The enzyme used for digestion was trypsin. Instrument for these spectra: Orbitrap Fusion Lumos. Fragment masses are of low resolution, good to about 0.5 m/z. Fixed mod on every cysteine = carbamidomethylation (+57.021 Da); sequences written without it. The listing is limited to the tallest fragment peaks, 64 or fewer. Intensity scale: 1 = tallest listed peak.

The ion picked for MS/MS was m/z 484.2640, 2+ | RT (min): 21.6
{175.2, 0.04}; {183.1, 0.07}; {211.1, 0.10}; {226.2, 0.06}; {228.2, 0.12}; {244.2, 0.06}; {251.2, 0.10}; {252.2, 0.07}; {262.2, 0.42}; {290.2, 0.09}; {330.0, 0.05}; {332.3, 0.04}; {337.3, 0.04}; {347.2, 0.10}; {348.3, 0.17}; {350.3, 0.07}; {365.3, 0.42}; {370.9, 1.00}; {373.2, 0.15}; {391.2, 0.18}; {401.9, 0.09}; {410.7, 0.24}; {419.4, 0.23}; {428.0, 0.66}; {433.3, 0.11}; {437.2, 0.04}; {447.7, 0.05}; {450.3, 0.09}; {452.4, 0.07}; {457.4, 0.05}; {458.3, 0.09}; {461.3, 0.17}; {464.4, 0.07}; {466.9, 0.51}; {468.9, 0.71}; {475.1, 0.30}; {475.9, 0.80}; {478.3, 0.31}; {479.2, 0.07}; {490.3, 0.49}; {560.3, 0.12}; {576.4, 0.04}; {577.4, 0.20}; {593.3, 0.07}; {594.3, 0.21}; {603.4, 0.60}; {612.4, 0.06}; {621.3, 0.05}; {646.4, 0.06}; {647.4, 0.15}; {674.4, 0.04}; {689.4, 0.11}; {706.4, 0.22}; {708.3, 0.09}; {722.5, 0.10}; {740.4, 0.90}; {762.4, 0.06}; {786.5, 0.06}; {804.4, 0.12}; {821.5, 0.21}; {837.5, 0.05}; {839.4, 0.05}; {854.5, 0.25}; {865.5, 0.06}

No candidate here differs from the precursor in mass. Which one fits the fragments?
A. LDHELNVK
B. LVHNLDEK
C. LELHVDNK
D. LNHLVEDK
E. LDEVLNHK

The answer is LNHLVEDK, option D.

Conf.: secure
Labelled peaks: 211.1 b2-17 | 228.2 b2 | 244.2 y2-18 | 262.2 y2 | 337.3 a3 | 347.2 b3-18 | 348.3 b3-17 | 365.3 b3 | 370.9 y6(2+) | 373.2 y3-18 | 391.2 y3 | 428.0 y7(2+) | 450.3 a4 | 461.3 b4-17 | 475.1 p-18(2+) | 478.3 b4 | 479.2 b4 iso1 | 490.3 y4 | 560.3 b5-17 | 577.4 b5 | 603.4 y5 | 689.4 b6-17 | 706.4 b6 | 740.4 y6 | 804.4 b7-17 | 821.5 b7 | 837.5 y7-17 | 854.5 y7